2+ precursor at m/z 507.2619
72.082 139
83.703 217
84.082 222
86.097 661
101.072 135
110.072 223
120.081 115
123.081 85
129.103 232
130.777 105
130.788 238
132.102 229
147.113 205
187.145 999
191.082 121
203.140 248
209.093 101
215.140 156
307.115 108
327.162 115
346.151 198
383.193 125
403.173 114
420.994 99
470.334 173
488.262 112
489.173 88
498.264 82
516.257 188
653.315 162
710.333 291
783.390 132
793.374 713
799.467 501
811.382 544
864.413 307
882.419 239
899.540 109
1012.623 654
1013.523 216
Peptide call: (-17.03)-QPHGIHGTAL (99%)
Theoretical neutral mass: 1012.5090 Da
Error: +0.2 ppm
Backbone bonds with an ion: 8 of 9
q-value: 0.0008
From protein: Nuclear inhibitor of protein phosphatase 1 (PPP1R8, Q12972)
Measured neutral mass: 1012.509 Da
Interpreted peaks: 86.097: immonium L/I; 101.072: immonium Q; 110.072: immonium H; 132.102: y1; 191.082: b2-H2O; 203.140: y2; 209.093: b2; 327.162: b6(2+); 346.151: b3; 403.173: b4; 488.262: a5; 498.264: y5; 516.257: b5; 653.315: b6; 710.333: b7; 783.390: a8; 793.374: b8-H2O; 811.382: b8; 864.413: b9-H2O; 882.419: b9; 1013.523: precursor

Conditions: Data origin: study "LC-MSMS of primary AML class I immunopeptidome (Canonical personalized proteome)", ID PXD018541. Derived from Homo sapiens. The sample: material: leukemic blasts; clinical group: acute myeloid leukemia; extract: MHC class I peptides. The spectra come from peptides that were not subjected to protease digestion. Instrument: Q Exactive HF.